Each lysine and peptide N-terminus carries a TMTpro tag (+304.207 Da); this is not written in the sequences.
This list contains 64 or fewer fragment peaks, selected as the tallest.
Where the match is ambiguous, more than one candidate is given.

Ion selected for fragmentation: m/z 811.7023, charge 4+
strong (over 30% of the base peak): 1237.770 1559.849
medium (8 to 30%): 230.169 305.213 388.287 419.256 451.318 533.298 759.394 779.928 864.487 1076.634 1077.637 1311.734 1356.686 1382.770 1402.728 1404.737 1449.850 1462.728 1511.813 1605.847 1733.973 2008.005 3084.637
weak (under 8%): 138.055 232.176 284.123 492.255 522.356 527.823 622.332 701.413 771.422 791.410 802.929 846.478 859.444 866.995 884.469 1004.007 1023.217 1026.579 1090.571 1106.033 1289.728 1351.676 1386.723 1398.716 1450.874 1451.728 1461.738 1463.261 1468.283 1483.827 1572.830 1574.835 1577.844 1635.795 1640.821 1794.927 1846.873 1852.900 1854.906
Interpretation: STEKQEAEPGEPDPEQKK (90%)
Mods: only the fixed ones; Error: +0.7 ppm; Intensity explained: 32%; Backbone bonds with an ion: 8 of 17; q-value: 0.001; Measured neutral mass: 3242.780 Da
Fragment annotation:
451.318 → y1
1237.770 → y5
1449.850 → y7
622.332 → b3
527.823 → b4++
1311.734 → b6
1382.770 → b7
1511.813 → b8
1794.927 → b11
1004.007 → b13++
1483.827 → a8
284.123 → int EPG
305.213 → intact tag

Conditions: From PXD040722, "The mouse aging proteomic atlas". The sample analysed here came from Mus musculus. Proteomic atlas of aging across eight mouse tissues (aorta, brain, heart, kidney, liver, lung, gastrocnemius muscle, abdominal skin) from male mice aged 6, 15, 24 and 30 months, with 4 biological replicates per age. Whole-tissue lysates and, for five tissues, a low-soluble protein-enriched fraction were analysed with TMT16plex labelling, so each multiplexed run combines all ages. The sample: strain: C57BL/6J; genotype: wild type; mixed in run: ages 6, 15, 24 and 30 months. The protease here was trypsin. Acquisition instrument: Orbitrap Fusion Lumos.